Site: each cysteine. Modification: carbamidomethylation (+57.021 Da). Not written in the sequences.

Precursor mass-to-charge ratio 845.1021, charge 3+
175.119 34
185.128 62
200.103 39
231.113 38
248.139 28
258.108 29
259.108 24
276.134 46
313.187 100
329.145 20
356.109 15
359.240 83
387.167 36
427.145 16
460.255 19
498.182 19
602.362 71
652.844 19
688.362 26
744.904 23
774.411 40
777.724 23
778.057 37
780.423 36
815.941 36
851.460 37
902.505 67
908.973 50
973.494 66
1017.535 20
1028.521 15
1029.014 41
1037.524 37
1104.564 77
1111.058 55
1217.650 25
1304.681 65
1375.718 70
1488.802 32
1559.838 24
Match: LAQFQEDAAALASISDKGDKDAIR, confident
PTMs: none
Chemical formula: C108H177N31O39
Precursor error: +1.0 ppm
Matched intensity: 84%
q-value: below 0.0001
From protein: Cytochrome c (VSAL_II0462, B6ER86)
Location: 112-135
Protein's organism: Aliivibrio salmonicida
Observed mass: 2532.284 Da
Residues the ladder does not order: L1-A2, E6-D7, G18-D19, K20-D21, A22-I23
Assignments: y1 (175.119), b2 (185.128), internal-AQ (200.103), internal-QF-CO (248.139), internal-QE (258.108), internal-QF (276.134), b3 (313.187), internal-DAAA (329.145), y3 (359.240), b4 (460.255), y5 (602.362), y12^2+ (652.844), y13^2+ (688.362), y14^2+ (744.904), y7 (774.411), y15^2+ (780.423), y16^2+ (815.941), y17^2+ (851.460), y8 (902.505), y19^2+ (973.494), y9 (1017.535), y20-H2O^2+ (1028.521), y20-NH3^2+ (1029.014), y20^2+ (1037.524), y10 (1104.564), y21^2+ (1111.058), y11 (1217.650), y12 (1304.681), y13 (1375.718), y14 (1488.802), y15 (1559.838)

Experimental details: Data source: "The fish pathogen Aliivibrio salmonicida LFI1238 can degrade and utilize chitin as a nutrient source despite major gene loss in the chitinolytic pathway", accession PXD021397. The origin of the sample is Aliivibrio salmonicida LFI1238. Experimental condition: strain: LFI1238; medium: minimal medium with 1% beta-chitin as sole carbon source; time: mid-exponential phase. Proteolytic enzyme: trypsin. Precursors were fragmented using HCD; instrument: Q Exactive.